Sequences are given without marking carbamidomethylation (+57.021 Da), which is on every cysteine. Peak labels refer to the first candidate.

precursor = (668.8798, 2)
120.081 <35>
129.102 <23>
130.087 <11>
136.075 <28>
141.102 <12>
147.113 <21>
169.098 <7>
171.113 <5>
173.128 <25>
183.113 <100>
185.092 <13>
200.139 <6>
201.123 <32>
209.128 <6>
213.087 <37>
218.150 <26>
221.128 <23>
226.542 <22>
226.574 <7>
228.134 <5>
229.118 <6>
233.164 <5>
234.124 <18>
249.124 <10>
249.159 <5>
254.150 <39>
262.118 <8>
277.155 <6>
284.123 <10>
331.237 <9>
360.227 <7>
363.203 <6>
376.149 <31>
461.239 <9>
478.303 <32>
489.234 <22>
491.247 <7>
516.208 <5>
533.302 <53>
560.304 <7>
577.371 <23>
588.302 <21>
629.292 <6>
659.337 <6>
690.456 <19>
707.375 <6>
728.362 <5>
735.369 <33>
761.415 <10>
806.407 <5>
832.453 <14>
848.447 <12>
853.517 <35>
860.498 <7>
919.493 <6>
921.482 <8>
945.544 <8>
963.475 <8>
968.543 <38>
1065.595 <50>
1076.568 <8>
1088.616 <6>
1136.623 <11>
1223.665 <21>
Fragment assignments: {"120.081": "immonium F", "129.102": "y1-18", "130.087": "y1-17", "136.075": "immonium Y", "141.102": "internal-AP-28", "147.113": "y1", "169.098": "internal-AP", "173.128": "a2", "183.113": "b2-18", "185.092": "internal-PD-28", "200.139": "y2-18", "201.123": "b2", "213.087": "internal-PD", "218.150": "y2", "249.159": "internal-YL-28", "254.150": "b3-18", "277.155": "internal-YL", "284.123": "internal-APD", "331.237": "y3", "360.227": "internal-LVF", "376.149": "internal-PDY", "478.303": "y4", "489.234": "internal-PDYL", "491.247": "internal-DYLV", "533.302": "y9^2+", "560.304": "y10-17^2+", "577.371": "y5", "588.302": "internal-PDYLV", "629.292": "b6-18", "690.456": "y6", "853.517": "y7", "968.543": "y8", "1065.595": "y9", "1223.665": "y11"}
First choice: ISAPDYLVFIAK, probability 0.99
PTMs: none
Calculated monoisotopic mass: 1335.7438 Da
Mass error: +0.9 ppm
Intensity explained: 74%
Cleavages seen: 11 of 11
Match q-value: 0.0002
Precursor neutral mass: 1335.745 Da
Stretches of unproven order: none
Another precursor seems to contribute: NFLDLSVSEWK (2+, m/z 669.34): b2 262.118, y6 735.369, y7 848.447, y8 963.475, y9 1076.568

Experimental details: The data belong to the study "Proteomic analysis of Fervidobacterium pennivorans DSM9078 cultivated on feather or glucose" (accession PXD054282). Sample from Fervidobacterium pennivorans DSM 9078. enzyme=trypsin. Instrument | Orbitrap Exploris 480.